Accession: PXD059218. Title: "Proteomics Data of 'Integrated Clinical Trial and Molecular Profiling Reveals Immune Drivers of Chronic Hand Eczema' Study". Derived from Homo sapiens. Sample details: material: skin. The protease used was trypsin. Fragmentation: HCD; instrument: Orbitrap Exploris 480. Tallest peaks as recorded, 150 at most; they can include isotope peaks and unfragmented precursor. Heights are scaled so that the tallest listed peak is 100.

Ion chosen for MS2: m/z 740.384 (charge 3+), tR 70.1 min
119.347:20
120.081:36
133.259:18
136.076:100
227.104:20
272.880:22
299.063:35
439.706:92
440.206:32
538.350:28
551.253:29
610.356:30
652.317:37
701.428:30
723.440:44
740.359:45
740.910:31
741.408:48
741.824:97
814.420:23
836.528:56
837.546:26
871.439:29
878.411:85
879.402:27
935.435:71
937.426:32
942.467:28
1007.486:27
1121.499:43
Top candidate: IGQPTLLLYVDAGPETM(ox)TQR (probable, 90%)
Molecular formula: C97H159N25O32S | Calculated monoisotopic mass: 2218.1304 Da | Cleavages seen: 8 of 19 | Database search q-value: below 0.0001 | Protein: Adenylate kinase isoenzyme 1 (AK1, P00568) | Position in protein: 109-128 | Residues the ladder does not order: I1-L6, Y9-V10, D11-A12, P14-E15, M17-R20
Assignments: 136.08: Y immonium; 227.10: PE internal; 439.71: y7++; 440.21: y7++ isotope; 551.25: y4; 610.36: b6; 652.32: y5; 701.43: PTLLLY internal; 723.44: b7; 836.53: b8; 878.41: y7; 935.44: y8; 942.47: y9-CH4SO; 1121.50: y10